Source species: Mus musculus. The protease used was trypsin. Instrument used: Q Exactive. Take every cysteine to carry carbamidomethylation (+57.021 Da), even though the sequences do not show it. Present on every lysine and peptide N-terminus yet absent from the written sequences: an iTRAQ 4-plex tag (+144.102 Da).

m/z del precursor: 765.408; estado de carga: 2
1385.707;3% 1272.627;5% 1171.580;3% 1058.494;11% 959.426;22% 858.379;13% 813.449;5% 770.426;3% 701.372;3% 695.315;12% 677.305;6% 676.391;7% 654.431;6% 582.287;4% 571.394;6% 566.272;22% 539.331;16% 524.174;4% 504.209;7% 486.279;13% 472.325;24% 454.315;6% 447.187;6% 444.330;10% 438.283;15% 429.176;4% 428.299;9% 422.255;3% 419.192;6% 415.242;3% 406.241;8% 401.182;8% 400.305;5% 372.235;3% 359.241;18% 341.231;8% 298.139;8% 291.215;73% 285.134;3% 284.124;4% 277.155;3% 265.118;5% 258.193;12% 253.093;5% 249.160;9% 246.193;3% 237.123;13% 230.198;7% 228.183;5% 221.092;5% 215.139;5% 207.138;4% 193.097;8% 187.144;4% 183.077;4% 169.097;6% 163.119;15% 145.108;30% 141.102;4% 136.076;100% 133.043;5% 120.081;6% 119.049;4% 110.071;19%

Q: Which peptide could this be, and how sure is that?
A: ITLVTYECDK
Estimated probability: 99%
Alternatives: n/a

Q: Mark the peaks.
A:
imm(C(cam)): 133.043
imm(Y): 136.076
whole tag: 145.108
internal-TL-CO: 187.144
internal-TL: 215.139
a1: 230.198
internal-TY-CO: 237.123
b1: 258.193
internal-TY: 265.118
y1: 291.215
b2-H2O: 341.231
b2: 359.241
y2: 406.241
a3: 444.330
b3-H2O: 454.315
b3: 472.325
y3: 566.272
b4: 571.394
b5-H2O: 654.431
y4-H2O: 677.305
y4: 695.315
y5: 858.379
y6: 959.426
y7: 1058.494
y8: 1171.580
y9: 1272.627